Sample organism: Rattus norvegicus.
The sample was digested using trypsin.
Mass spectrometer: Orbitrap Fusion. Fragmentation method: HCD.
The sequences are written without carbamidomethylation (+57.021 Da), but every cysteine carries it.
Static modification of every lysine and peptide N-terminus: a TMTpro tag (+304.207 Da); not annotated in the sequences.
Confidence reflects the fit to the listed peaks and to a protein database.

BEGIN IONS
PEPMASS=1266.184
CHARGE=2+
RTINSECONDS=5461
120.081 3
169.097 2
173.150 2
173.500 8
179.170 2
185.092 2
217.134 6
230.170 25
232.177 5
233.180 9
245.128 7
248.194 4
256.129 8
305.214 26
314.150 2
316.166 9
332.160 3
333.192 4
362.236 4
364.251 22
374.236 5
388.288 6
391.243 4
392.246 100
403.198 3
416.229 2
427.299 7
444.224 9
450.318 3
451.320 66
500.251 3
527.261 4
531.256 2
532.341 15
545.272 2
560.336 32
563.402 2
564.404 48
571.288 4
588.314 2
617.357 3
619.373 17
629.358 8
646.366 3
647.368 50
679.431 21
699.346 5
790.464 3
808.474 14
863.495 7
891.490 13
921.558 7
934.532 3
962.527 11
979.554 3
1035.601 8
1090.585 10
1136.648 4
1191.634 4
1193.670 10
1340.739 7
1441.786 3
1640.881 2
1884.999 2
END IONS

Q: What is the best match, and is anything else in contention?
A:
* SPASPFAQTFGTNLEDIK | very high, 99%

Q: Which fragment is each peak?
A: 120.081 [F immonium]; 169.097 [internal PA]; 185.092 [internal SP]; 217.134 [internal PF-CO]; 245.128 [internal PF]; 256.129 [internal PAS]; 305.214 [whole tag]; 314.150 [internal SPF-H2O]; 316.166 [internal PFA]; 332.160 [internal SPF]; 364.251 [a1]; 392.246 [b1]; 403.198 [internal ASPF]; 444.224 [internal PFAQ]; 451.320 [y1]; 500.251 [internal PASPF]; 532.341 [a3]; 545.272 [internal PFAQT]; 560.336 [b3]; 564.404 [y2]; 571.288 [internal PASPFA]; 619.373 [a4]; 629.358 [b4-H2O]; 647.368 [b4]; 679.431 [y3]; 790.464 [y4-H2O]; 808.474 [y4]; 863.495 [a6]; 891.490 [b6]; 921.558 [y5]; 934.532 [a7]; 962.527 [b7]; 1035.601 [y6]; 1090.585 [b8]; 1136.648 [y7]; 1191.634 [b9]; 1193.670 [y8]; 1340.739 [y9]; 1441.786 [y10]; 1640.881 [y12]; 1884.999 [y14]

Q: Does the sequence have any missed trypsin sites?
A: There are none.

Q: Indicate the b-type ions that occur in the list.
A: b1, b3, b4, b6, b7, b8 and b9.

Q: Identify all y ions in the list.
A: y1, y2, y3, y4, y5, y6, y7, y8, y9, y10, y12 and y14.